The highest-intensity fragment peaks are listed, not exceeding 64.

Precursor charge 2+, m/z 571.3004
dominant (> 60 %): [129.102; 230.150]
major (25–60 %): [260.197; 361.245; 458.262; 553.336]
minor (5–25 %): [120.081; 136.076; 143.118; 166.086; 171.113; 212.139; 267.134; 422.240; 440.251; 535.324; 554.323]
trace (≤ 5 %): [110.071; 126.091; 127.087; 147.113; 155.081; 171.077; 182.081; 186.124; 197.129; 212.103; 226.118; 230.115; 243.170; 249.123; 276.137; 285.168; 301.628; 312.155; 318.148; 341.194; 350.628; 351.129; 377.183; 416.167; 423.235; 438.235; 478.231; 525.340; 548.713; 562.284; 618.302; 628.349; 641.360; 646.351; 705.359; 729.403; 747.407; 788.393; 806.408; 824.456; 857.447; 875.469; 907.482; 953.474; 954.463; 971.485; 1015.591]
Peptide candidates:
1) AVM(+15.99)KSLTQTF (confidence 99%)
Modified residues: oxidation on M3; Elemental formula: C50H84N12O16S; Precursor error: +1.2 ppm; Share of listed intensity explained: 18%; Bonds covered: 6 of 9; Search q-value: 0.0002; From protein: Deoxynucleotidyltransferase terminal-interacting protein 2 (DNTTIP2, Q5QJE6); Protein positions: 358-367; Neutral mass: 1140.586 Da; Residues the ladder does not order: A1-V2, K4-L6
Peak labels: immonium F 120.081, a2 143.118, y1 166.086, b2 171.113, y2-H2O 249.123, y2 267.134, b3 318.148, y3-H2O 377.183, b8++ 438.235, y4-H2O 478.231, b6-H2O 628.349, b6 646.351, b7-H2O 729.403, b7 747.407, y7 824.456, b8-H2O 857.447, b8 875.469, y8-H2O 953.474, y8-NH3 954.463, y8 971.485

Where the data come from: The material is from Homo sapiens. Conditions of this sample: extract: HLA-I bound peptides (immunoprecipitation). No protease digestion was performed before the peptides were measured. Acquisition: HCD on Orbitrap Fusion Lumos.